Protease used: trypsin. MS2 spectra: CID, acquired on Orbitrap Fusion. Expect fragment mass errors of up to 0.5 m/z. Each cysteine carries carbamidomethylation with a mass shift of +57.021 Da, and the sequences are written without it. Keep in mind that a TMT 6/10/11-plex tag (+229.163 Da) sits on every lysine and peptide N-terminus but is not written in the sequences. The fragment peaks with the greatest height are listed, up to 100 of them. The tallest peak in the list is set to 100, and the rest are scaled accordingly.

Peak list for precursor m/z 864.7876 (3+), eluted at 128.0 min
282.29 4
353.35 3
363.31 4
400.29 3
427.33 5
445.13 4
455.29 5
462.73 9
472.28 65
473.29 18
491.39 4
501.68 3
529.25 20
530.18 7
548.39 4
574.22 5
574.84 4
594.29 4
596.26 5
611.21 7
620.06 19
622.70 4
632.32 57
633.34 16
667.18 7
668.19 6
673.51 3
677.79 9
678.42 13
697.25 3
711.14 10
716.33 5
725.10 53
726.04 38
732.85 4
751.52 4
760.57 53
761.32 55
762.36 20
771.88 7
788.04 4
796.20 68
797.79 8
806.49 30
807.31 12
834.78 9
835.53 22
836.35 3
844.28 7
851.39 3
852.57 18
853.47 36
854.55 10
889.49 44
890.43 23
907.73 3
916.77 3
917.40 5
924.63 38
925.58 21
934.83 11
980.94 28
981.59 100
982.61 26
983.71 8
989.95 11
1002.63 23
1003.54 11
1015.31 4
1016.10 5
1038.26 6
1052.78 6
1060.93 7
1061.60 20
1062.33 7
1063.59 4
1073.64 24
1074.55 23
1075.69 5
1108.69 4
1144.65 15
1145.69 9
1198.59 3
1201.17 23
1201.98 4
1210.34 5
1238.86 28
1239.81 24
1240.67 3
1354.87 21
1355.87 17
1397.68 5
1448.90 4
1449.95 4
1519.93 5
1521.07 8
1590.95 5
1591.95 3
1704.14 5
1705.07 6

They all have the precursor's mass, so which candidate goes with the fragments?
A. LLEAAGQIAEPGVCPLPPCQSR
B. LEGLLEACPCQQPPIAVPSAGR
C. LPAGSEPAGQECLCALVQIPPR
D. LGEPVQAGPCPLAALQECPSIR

D
b and y ions matched: 0 for A, 5 for B, 0 for C and 26 for D.

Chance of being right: 99%
Peak labels: {"y4": 472.28, "y5 +C": 632.32, "y6 +E": 761.32, "y7 +Q": 889.49, "y8 +L": 1002.63, "y9 +A": 1073.64, "y10 +A": 1144.65, "y12 +PL": 1354.87, "y12 2+": 677.79, "y14 2+ +PC": 806.49, "y15 2+ +G": 834.78, "y17 2+ +QA": 934.83, "b2 +LG": 400.29, "b3 +E": 529.25, "b6 +PVQ": 853.47, "b7 +A": 924.63, "b8 +G": 981.59, "b10 +PC": 1238.86, "b10 2+": 620.06, "b12 +PL": 1448.90, "b12 2+": 725.10, "b13 +A": 1519.93, "b13 2+": 760.57, "b14 +A": 1590.95, "b14 2+": 796.20, "b15 +L": 1704.14, "b15 2+": 852.57, "b16 2+ +Q": 916.77, "b17 2+ +E": 980.94, "y4-NH3": 455.29, "b13-H2O 2+": 751.52, "y14-H2O 2+ or y14-NH3 2+": 797.79, "y4 isotope": 473.29, "b3 isotope": 530.18, "y5 isotope": 633.34, "y6 isotope": 762.36, "b6 isotope": 854.55, "y7 isotope": 890.43, "b7 isotope": 925.58, "b8 isotope": 982.61, "y8 isotope": 1003.54, "y10 isotope": 1145.69, "b10 isotope": 1239.81, "y12 isotope": 1355.87, "b12 isotope": 1449.95, "b14 isotope": 1591.95, "b15 isotope": 1705.07}